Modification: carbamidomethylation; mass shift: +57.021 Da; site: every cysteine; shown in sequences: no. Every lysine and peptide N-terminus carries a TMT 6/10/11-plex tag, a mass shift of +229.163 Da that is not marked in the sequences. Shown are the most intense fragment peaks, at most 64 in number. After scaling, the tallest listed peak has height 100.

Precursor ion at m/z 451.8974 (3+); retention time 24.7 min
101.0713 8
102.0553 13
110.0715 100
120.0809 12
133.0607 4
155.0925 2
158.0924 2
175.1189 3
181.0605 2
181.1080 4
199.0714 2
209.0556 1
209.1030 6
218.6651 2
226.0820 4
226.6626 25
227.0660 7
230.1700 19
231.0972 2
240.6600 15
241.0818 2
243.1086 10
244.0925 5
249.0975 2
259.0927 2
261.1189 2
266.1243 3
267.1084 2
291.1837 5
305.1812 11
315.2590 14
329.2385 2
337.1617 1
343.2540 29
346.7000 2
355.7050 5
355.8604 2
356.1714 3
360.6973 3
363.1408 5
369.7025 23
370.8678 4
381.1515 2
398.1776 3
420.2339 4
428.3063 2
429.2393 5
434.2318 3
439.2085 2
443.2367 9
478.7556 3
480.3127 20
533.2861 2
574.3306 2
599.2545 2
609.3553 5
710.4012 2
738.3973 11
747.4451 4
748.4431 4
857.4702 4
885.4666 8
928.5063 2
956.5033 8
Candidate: IHEEFAHQN
How sure: confident
Molecular formula: C57[13C]4H89N16[15N]O18
Bond coverage: 8 of 8
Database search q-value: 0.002
Residues the ladder does not order: none
Peak labels:
mz,ion
133.06,y1
261.12,y2
398.18,y3
343.25,b1
480.31,b2
240.66,b2²⁺
609.36,b3
305.18,b3²⁺
738.40,b4
369.70,b4²⁺
885.47,b5
443.24,b5²⁺
956.50,b6
478.76,b6²⁺
243.11,y2-H2O
244.09,y2-NH3
381.15,y3-NH3
599.25,y5-NH3
360.70,b4-H2O²⁺
434.23,b5-H2O²⁺
315.26,a1
710.40,a4
857.47,a5
928.51,a6
181.11,int. AH-CO
209.10,int. AH
231.10,int. EE-CO
241.08,int. EE-H2O
249.10,int. HE-H2O
259.09,int. EE
266.12,int. HQ
267.11,int. HE
337.16,int. AHQ
356.17,int. FAH
101.07,imm Q
102.06,imm E
110.07,imm H
120.08,imm F
230.17,tag ion

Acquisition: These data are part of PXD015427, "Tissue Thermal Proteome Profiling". Source species: Rattus norvegicus. Heated tissue or blood lysates processed with modified SP3, trypsin digestion, TMT10 labelling; shotgun LC-MS/MS on Q Exactive and Orbitrap Fusion Lumos. Digested with trypsin. MS/MS fragmentation: HCD.